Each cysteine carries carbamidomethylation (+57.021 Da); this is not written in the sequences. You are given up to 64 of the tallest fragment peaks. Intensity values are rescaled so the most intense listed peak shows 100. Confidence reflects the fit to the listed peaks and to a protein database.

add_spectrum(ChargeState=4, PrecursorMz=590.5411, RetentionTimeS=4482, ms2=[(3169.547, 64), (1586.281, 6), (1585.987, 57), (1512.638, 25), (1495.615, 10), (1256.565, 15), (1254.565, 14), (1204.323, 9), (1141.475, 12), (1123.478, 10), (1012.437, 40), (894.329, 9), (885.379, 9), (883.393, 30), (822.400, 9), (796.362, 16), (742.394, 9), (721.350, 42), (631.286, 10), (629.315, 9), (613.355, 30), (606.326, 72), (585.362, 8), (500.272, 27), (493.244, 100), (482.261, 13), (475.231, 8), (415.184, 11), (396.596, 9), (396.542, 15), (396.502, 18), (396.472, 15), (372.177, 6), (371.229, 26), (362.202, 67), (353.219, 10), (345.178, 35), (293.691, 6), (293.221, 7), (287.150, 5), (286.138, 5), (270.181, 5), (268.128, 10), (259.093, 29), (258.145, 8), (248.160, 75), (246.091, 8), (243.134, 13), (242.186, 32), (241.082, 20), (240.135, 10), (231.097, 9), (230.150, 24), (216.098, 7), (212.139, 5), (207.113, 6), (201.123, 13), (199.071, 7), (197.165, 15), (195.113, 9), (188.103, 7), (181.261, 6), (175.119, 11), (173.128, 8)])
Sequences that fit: {"LKEELEESFREFTDLMNTK": "99%"}
Modified residues: none
Formula: C103H163N25O36S
Mass error: -2.6 ppm
Protein match: LTD domain-containing protein (A0A5K4FFR4)
Species: Schistosoma mansoni
Precursor neutral mass: 2358.135 Da
Order taken from the database: L1-K2, E7-F12, T18-K19
Peaks accounted for:
188.103  internal NT-CO
216.098  internal NT
230.150  y2-H2O
231.097  internal EE-CO
240.135  internal KE-H2O
241.082  internal EE-H2O
242.186  b2
243.134  internal EL
246.091  internal MN
248.160  y2
258.145  internal KE
259.093  internal EE
345.178  y3-NH3
353.219  b3-H2O
362.202  y3
371.229  b3
372.177  internal EEL
475.231  y4-H2O
482.261  b4-H2O
493.244  y4
500.272  b4
585.362  a5
606.326  y5
613.355  b5
721.350  y6
742.394  b6
822.400  y7

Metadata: The biological source of the sample is Schistosoma mansoni. Sample details: material: esophageal fragment; time: adult, 45 days after mouse infection. Digestion of the proteins employed trypsin.